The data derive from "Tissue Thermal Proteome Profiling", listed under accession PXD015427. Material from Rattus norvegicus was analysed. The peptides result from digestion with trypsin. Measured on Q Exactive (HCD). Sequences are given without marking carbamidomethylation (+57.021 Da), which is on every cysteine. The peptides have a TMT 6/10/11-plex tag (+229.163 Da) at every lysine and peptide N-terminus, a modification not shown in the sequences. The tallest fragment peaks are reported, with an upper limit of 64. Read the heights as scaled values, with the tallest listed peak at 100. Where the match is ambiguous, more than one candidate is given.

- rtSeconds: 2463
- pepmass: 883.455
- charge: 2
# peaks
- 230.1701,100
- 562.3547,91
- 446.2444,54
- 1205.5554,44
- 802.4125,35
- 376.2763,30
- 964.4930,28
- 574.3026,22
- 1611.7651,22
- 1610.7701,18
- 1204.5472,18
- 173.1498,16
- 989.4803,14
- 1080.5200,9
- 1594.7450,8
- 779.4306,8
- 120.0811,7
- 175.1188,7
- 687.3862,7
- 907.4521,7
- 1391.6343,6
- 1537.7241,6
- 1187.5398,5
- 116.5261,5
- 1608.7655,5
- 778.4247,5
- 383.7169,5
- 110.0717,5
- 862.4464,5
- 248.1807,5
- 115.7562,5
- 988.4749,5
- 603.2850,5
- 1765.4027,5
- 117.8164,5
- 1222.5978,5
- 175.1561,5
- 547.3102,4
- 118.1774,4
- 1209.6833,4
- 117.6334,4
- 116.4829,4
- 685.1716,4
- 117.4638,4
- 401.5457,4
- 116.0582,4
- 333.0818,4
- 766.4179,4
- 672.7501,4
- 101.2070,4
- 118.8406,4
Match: TDQLDGETDWK (near certain)
Modified residues: only the fixed ones; Theoretical neutral mass: 1764.8936 Da; Cleavages seen: 7 of 10; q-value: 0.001; Neutral mass: 1764.895 Da; Order not fixed by the main ion series: T1-D2, G6-E7, T8-D9
Explained peaks: tag ion = 230.1701 | y1 = 376.2763 | b2 = 446.2444 | y2 = 562.3547 | b3 = 574.3026 | b4 = 687.3862 | y4 = 778.4247 | b5 = 802.4125 | y6 = 964.4930 | b7 = 988.4749 | b9 = 1204.5472